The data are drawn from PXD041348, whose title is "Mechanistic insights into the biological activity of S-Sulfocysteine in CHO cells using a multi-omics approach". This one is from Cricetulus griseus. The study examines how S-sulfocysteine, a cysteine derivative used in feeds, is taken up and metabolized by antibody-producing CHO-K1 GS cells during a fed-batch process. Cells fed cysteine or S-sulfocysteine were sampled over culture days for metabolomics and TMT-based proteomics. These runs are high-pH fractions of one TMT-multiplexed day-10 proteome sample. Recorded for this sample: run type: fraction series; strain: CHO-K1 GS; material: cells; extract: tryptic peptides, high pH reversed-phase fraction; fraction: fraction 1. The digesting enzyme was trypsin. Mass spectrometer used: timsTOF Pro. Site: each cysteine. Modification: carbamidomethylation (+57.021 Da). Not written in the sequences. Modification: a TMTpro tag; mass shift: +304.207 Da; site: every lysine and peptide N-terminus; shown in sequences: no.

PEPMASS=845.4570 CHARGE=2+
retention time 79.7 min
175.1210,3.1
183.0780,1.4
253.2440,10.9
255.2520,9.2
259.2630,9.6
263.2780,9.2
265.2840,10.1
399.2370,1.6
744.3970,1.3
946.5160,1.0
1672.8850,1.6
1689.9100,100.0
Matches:
  AQAELEAQELQR | 0.60
Precursor neutral mass: 1688.899 Da
Ion assignments: 175.1210 is y1; 399.2370 is y3-NH3; 744.3970 is y6; 946.5160 is b6; 1689.9100 is precursor